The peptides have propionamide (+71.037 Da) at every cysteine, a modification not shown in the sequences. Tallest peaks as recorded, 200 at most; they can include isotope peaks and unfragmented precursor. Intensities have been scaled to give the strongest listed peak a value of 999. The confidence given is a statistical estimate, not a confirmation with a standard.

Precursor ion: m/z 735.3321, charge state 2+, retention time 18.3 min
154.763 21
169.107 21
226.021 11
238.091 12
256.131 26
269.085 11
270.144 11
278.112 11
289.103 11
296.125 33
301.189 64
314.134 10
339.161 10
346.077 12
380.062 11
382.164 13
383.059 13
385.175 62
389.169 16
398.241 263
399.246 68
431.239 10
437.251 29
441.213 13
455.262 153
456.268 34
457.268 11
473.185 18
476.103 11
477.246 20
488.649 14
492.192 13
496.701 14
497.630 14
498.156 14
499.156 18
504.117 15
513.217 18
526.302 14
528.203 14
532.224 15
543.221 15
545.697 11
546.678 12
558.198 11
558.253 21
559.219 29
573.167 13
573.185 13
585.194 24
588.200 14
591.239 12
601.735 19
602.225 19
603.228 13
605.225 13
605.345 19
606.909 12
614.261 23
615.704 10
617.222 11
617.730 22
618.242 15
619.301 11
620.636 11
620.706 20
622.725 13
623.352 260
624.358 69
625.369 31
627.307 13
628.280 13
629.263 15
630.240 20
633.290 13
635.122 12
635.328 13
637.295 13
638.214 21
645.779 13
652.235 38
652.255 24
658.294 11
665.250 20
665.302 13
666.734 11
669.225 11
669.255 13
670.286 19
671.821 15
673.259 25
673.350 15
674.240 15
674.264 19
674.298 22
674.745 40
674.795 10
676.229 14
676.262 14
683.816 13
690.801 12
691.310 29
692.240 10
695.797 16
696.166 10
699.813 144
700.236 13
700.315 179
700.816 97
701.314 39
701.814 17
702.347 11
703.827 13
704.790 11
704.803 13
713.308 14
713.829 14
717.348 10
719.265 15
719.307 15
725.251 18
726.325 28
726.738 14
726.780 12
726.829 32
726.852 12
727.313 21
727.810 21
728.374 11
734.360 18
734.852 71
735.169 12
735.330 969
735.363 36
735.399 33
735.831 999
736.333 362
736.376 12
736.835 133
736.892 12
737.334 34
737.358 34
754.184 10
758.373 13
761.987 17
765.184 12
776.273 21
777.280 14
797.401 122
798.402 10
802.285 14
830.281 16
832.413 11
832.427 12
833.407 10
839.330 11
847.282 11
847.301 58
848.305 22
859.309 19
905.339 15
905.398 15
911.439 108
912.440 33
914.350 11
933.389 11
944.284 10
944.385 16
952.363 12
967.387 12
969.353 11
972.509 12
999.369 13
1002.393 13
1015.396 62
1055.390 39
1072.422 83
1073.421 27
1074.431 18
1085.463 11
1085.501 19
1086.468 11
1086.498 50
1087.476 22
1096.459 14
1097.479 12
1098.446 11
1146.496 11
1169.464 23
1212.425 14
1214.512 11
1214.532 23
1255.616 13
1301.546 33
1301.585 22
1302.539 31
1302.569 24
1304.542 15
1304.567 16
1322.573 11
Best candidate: APSECNCPAGPPGK
Estimated confidence: confident
Modifications: only the fixed ones; Chemical formula: C60H96N18O21S2; Calculated mass: 1468.6439 Da; Explained intensity: 68%; Backbone bonds with an ion: 11 of 13; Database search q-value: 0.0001; Neutral mass: 1468.650 Da; Termini: one end was not made by the enzyme; Residues the ladder does not order: P12-K14
Fragment ions:
ion	m/z
b3	256.131
int. PSE-H2O	296.125
y3	301.189
int. PSE	314.134
b4	385.175
y4	398.241
y4 13C	399.246
y5	455.262
y5 13C	456.268
y5 13C2	457.268
int. PAGPPG	477.246
y6	526.302
b5	559.219
int. PSECN	602.225
int. PSECN 13C	603.228
y7	623.352
y7 13C	624.358
b6	673.259
b6 13C	674.264
y13-H2O++	690.801
y13-NH3++	691.310
y13++	699.813
y13++ 13C	700.315
y13++ 13C2	700.816
y13++ 13C3	701.314
precursor-H2O++	726.325
precursor-NH3++	726.829
precursor++	735.330
precursor++ 13C	735.831
precursor++ 13C2	736.333
precursor++ 13C3	736.835
int. PSECNC	776.273
int. PSECNC 13C	777.280
y8	797.401
y8 13C	798.402
b7-NH3	830.281
b7	847.301
b7 13C	848.305
y9	911.439
y9 13C	912.440
b9	1015.396
b10-NH3	1055.390
b10	1072.422
b10 13C	1073.421
b10 13C2	1074.431
y10	1085.501
b11	1169.464
y11	1214.532
y12	1301.546
y12 13C	1302.539

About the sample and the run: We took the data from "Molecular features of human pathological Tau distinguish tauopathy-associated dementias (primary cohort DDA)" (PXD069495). Taxonomy: Homo sapiens. Peptides were produced with trypsin as the protease. Instrument = timsTOF Pro.